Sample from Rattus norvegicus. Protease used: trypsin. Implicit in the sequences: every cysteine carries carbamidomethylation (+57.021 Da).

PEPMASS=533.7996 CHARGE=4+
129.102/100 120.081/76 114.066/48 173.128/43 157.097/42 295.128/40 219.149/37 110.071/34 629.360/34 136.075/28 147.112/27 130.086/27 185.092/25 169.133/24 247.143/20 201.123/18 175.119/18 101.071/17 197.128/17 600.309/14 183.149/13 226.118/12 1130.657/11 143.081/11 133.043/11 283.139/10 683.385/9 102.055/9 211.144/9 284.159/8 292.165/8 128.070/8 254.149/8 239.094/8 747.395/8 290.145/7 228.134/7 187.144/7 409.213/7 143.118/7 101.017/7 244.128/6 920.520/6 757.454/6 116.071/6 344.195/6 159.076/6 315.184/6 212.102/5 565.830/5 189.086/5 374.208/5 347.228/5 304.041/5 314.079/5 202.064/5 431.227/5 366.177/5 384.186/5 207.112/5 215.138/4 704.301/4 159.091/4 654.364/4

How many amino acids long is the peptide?
Residues: 19.

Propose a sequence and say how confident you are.
1. SPVFVQTDKPIYKPGQTVK (99%)

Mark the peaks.
101.071 imm. Q; 120.081 imm. F; 129.102 y1-H2O+; 130.086 y1-NH3+; 136.075 imm. Y; 147.112 y1+; 157.097 a2+; 185.092 b2+; 283.139 internal PGQ; 284.159 b3+; 315.184 y6++; 344.195 internal PVF; 347.228 y3+; 374.208 internal PIY; 384.186 internal PGQT; 431.227 b4+; 565.830 y10++; 629.360 y6+; 757.454 y7+; 920.520 y8+; 1130.657 y10+